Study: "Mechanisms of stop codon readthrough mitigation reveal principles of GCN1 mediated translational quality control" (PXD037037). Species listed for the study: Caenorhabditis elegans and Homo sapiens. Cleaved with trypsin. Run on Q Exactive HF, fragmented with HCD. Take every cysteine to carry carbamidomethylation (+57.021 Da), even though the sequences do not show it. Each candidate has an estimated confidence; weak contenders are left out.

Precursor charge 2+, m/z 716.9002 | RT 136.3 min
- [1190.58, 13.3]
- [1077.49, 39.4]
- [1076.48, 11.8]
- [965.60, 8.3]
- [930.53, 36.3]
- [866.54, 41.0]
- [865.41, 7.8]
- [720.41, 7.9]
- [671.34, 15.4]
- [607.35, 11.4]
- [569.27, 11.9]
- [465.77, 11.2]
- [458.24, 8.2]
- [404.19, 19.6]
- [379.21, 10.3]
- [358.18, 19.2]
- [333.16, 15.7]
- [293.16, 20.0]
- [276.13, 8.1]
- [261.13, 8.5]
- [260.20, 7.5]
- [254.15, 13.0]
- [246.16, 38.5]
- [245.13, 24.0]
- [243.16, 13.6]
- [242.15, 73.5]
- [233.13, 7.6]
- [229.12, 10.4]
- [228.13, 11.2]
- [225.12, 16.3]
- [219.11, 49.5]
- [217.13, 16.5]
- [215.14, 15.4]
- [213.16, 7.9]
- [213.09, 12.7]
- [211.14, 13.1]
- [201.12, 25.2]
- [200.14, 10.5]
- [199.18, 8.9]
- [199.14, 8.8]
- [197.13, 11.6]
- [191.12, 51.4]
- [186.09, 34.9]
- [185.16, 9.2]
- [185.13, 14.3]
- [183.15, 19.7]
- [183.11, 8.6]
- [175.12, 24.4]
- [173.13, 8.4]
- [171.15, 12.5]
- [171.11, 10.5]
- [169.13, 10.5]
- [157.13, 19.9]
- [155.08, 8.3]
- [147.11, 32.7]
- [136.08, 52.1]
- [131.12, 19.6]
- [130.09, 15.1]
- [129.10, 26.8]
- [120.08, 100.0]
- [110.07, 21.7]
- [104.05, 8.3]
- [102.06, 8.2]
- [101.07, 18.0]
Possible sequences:
1. AFGQVPIM(ox)IEAIK | firm
Formula: C66H109N15O18S; Mass error: +4.4 ppm; Explained intensity: 36%; Cleavages seen: 6 of 12; Protein's organism: Caenorhabditis elegans; Stretches of unproven order: A1-F2, P6-A11
Annotated peaks: {"101.07": "immonium Q", "102.06": "immonium E", "104.05": "immonium M", "120.08": "immonium F", "129.10": "y1-H2O", "130.09": "y1-NH3", "147.11": "y1", "191.12": "a2", "219.11": "b2", "260.20": "y2", "276.13": "b3", "333.16": "internal FGQ", "358.18": "internal PIM(ox)", "404.19": "b4", "465.77": "y8 2+", "671.34": "internal PIM(ox)IEA", "930.53": "y8", "965.60": "y9-CH4SO"}